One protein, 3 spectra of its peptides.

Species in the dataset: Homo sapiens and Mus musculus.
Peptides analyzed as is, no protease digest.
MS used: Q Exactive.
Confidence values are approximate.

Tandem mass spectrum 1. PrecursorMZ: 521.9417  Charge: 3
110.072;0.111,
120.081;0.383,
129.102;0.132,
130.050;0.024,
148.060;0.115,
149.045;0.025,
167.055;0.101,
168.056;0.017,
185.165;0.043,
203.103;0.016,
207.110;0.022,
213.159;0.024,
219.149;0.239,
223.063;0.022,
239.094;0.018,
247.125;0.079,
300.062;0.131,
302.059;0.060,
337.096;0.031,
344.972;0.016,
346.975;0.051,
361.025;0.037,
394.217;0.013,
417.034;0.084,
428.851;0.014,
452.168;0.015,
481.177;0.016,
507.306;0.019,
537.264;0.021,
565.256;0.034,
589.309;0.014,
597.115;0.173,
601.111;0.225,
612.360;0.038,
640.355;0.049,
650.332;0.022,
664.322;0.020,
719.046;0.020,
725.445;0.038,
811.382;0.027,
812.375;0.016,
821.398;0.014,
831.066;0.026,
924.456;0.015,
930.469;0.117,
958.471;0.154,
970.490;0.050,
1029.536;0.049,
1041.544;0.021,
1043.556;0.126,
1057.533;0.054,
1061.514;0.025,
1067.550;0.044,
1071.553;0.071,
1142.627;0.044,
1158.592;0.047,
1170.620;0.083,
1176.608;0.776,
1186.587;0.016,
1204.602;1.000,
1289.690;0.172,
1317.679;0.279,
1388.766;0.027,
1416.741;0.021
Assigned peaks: 148.060: y1+, 247.125: y2+, 811.382: y7+, 924.456: y8+, 1061.514: y9+, 640.355: b5+, 970.490: b8+, 1067.550: b9+, 1204.602: b10+, 1317.679: b11+, 1416.741: b12+, 130.050: y1-H2O+, 1186.587: b10-H2O+, 650.332: b11-H2O++, 219.149: a2+, 612.360: a5+, 1176.608: a10+, 1289.690: a11+, 1388.766: a12+, 185.165: int LV-CO, 213.159: int LV, 394.217: int KQH, 452.168: int C(+57.02)GPH, 507.306: int KQHL, 110.072: immonium H, 120.081: immonium F
Best candidate: FVKQHLC(+57.02)GPHLVE
Conf.: 0.99
Close rivals: none

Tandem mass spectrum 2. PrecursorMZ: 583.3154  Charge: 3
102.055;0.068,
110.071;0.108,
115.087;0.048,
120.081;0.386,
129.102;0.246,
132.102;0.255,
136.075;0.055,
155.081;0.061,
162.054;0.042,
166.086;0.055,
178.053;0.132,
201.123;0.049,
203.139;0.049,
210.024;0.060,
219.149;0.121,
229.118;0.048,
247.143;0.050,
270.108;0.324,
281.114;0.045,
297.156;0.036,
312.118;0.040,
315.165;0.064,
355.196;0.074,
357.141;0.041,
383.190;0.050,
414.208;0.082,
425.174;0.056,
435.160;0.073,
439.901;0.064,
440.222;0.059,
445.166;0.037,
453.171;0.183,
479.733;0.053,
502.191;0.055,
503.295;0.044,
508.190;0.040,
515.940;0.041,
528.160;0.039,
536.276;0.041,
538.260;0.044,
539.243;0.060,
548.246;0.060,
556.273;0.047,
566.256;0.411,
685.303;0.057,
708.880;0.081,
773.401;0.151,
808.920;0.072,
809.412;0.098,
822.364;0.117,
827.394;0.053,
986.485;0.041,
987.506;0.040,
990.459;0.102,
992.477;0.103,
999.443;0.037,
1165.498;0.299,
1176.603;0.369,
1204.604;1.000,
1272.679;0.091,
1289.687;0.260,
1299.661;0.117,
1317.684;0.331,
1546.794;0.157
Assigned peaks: 132.102: y1+, 203.139: y2+, 247.143: b2+, 503.295: b4+, 1204.604: b10+, 1317.684: b11+, 708.880: b12++, 773.401: b13++, 808.920: b14++, 1299.661: b11-H2O+, 219.149: a2+, 1176.603: a10+, 1289.687: a11+, 102.055: immonium E, 110.071: immonium H, 120.081: immonium F
Best candidate: FVKQHLC(+57.02)GPHLVEAL
Conf.: 0.99
Close rivals: none

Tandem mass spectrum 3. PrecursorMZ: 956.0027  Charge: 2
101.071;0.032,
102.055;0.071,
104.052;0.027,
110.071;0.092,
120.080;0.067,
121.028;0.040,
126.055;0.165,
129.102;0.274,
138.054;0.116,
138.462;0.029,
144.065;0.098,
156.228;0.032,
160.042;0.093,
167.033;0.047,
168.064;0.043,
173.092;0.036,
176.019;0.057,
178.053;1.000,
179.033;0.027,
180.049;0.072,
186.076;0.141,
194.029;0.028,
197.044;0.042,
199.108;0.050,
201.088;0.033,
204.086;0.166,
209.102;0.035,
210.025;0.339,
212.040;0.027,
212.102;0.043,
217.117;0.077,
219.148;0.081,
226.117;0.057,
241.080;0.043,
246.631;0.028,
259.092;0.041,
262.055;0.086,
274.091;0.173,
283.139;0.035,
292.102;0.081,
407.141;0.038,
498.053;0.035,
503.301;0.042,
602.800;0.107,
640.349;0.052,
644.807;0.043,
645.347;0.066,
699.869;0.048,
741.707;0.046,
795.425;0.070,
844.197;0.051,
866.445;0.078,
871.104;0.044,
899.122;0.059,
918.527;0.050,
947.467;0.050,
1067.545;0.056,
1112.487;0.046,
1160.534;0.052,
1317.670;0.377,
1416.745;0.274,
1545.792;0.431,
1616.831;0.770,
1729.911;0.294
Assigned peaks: 503.301: b4+, 640.349: b5+, 1067.545: b9+, 602.800: b10++, 1317.670: b11+, 1416.745: b12+, 1545.792: b13+, 1616.831: b14+, 1729.911: b15+, 699.869: b12-H2O++, 219.148: a2+, 947.467: prec-NH3++, 101.071: immonium Q, 102.055: immonium E, 110.071: immonium H, 120.080: immonium F
Best candidate: FVKQHLC(+57.02)GPHLVEALY
Conf.: 0.95
Close rivals: none

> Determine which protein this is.
Insulin-1 (Ins1, P01325, Mus musculus).

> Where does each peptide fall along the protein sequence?
FVKQHLCGPHLVE (25-37), FVKQHLCGPHLVEAL (25-39), FVKQHLCGPHLVEALY (25-40).

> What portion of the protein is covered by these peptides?
Residue count: 16 covered of 108 total (15%).